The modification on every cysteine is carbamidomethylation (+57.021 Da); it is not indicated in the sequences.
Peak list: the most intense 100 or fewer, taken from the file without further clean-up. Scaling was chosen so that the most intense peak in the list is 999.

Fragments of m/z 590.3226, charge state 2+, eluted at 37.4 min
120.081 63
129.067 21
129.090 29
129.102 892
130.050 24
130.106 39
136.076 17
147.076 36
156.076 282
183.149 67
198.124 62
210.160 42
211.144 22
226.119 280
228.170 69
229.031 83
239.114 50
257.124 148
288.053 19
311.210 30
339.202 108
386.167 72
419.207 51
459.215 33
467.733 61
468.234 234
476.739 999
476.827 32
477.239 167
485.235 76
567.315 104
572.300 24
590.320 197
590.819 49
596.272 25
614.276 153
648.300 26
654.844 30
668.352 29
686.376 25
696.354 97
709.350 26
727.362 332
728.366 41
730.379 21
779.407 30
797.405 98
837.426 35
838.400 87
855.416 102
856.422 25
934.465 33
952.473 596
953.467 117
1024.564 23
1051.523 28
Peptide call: KVPQIEVETH [99%]
PTMs: none; Molecular formula: C52H86N14O17; Error: +0.9 ppm; Bonds covered: 8 of 9; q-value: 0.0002; Protein's organism: Homo sapiens
Peak annotations: [(156.076, "y1"), (257.124, "y2"), (386.167, "y3"), (485.235, "y4"), (614.276, "y5"), (727.362, "y6"), (855.416, "y7"), (952.473, "y8"), (476.739, "y8^2"), (228.170, "b2"), (1024.564, "b9"), (239.114, "y2-18"), (596.272, "y5-18"), (709.350, "y6-18"), (838.400, "y7-17"), (419.207, "y7-18^2"), (934.465, "y8-18"), (467.733, "y8-18^2"), (210.160, "b2-18"), (211.144, "b2-17"), (339.202, "b6-18^2"), (590.320, "precursor^2"), (198.124, "int(PQ-28)"), (226.119, "int(PQ)"), (567.315, "int(PQIEV)"), (696.354, "int(PQIEVE)"), (477.239, "y8^2+i"), (590.819, "precursor^2+i"), (728.366, "y6+i"), (856.422, "y7+i")]

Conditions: Organism: Homo sapiens. Conditions of this sample: material: frontal cortex; clinical group: Alzheimer's disease. Proteins were digested with Lys-N. Measured on Orbitrap Eclipse (HCD).